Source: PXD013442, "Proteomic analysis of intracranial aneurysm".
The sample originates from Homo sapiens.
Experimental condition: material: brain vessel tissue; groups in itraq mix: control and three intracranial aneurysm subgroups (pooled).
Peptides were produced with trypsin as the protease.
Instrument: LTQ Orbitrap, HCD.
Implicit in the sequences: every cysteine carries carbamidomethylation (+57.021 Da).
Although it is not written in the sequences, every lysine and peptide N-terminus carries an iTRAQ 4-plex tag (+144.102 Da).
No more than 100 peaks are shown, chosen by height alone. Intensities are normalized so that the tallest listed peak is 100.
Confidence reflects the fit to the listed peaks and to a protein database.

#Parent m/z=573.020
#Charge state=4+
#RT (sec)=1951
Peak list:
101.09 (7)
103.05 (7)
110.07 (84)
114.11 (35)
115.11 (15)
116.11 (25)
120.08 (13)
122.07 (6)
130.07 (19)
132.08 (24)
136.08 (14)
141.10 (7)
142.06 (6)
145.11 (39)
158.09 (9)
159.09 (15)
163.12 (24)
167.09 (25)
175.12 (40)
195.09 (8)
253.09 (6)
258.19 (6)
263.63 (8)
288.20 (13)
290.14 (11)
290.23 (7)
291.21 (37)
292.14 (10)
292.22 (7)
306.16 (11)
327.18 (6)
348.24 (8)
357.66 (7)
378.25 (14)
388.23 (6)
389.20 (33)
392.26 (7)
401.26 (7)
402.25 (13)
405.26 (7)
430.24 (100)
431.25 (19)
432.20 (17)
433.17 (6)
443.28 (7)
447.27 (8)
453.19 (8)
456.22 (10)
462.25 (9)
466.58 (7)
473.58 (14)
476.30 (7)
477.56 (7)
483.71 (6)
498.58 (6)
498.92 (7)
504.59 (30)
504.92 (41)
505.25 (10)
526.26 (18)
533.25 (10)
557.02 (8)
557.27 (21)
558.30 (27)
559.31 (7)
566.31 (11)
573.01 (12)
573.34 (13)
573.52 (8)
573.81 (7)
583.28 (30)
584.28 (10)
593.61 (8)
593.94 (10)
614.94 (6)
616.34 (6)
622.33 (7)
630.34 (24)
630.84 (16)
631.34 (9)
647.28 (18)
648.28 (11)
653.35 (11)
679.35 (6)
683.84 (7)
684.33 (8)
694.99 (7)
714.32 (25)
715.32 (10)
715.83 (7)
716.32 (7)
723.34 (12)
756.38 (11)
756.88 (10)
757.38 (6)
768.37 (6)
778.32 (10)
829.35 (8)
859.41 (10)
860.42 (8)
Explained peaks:
ion	m/z
b3	430.24
imm(H)	110.07
b10^3 iso1	504.92
y1	175.12
intact tag	145.11
tag reporter	114.11
y3-CH4SO	389.20
y5-CH4SO	583.28
b10^3	504.59
b4	558.30
y6-CH4SO	714.32
tag reporter	116.11
b8^2	630.34
b3 iso1	431.25
y4-CH4SO	526.26
y5	647.28
b8^2 iso1	630.84
imm(W)	159.09
tag reporter	115.11
a3	402.25
internal DKQH	653.35
y5 iso1	648.28
b10^2	756.38
b7^2	566.31
y2	306.16
b10^3 iso2	505.25
y5-CH4SO iso1	584.28
b10^2 iso1	756.88
b6	859.41
y6-CH4SO iso1	715.32
y6	778.32
y1-NH3	158.09
b8^2 iso2	631.34
y3	453.19
parent-CH4SO^4	557.02
y7-CH4SO	829.35
b6 iso1	860.42
y10^3	477.56
y6-CH4SO iso2	716.32
b4 iso1	559.31
b1	258.19
b10^2 iso2	757.38
Suggested sequence: IGDQWDKQHDMGHM[+15.9949]MR
Est. probability: 80%
Other candidates: IGDQWDKQHDMGHMM[+15.9949]R (confidence 15%)
Source protein: Fibronectin (FN1, P02751); Species: Homo sapiens; Observed mass: 2288.051 Da